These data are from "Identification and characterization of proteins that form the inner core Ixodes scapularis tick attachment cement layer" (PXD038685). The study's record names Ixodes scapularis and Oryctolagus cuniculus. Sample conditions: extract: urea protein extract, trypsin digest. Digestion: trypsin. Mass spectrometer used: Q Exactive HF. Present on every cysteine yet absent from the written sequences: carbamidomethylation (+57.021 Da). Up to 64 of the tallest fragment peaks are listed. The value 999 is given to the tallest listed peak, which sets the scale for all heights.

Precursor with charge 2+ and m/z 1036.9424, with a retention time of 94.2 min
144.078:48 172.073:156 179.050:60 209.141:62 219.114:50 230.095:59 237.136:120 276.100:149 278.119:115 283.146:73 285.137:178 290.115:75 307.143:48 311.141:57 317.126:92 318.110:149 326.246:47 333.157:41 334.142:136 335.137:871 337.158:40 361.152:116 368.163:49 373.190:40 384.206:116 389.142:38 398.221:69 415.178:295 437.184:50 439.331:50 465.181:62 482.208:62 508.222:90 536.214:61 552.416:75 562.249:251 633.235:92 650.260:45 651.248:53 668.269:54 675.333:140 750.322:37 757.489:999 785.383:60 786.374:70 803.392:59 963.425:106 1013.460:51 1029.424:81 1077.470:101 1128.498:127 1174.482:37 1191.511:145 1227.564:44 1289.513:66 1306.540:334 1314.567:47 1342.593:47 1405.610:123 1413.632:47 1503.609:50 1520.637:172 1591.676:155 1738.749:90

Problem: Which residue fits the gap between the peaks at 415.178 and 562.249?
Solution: Peak-to-peak difference 147.071; matches phenylalanine (F), residue mass 147.068.

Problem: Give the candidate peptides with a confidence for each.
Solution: NGYFADVDNNCQIFHVC (secure, 99%)

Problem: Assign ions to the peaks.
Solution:
m/z 144.078: a2
m/z 172.073: b2
m/z 179.050: y1
m/z 209.141: HV-28 internal
m/z 219.114: FA internal
m/z 237.136: HV internal
m/z 278.119: y2
m/z 283.146: YF-28 internal
m/z 285.137: FH internal
m/z 307.143: a3
m/z 311.141: YF internal
m/z 317.126: b3-18
m/z 318.110: b3-17
m/z 334.142: FAD internal
m/z 335.137: b3
m/z 368.163: GYF internal
m/z 384.206: FHV internal
m/z 398.221: IFH internal
m/z 415.178: y3
m/z 465.181: b4-17
m/z 482.208: b4
m/z 536.214: b5-17
m/z 562.249: y4
m/z 650.260: b6-18
m/z 651.248: b6-17
m/z 668.269: b6
m/z 675.333: y5
m/z 750.322: b7-17
m/z 786.374: y6-17
m/z 803.392: y6
m/z 963.425: y7
m/z 1077.470: y8
m/z 1174.482: y9-17
m/z 1191.511: y9
m/z 1289.513: y10-17
m/z 1306.540: y10
m/z 1405.610: y11
m/z 1503.609: y12-17
m/z 1520.637: y12
m/z 1591.676: y13
m/z 1738.749: y14

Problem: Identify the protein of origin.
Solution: Cuticular protein, putative (IscW_ISCW006422, B7PLC7, Ixodes scapularis), residues 83 to 99; it is shared, with other genes numbering 2.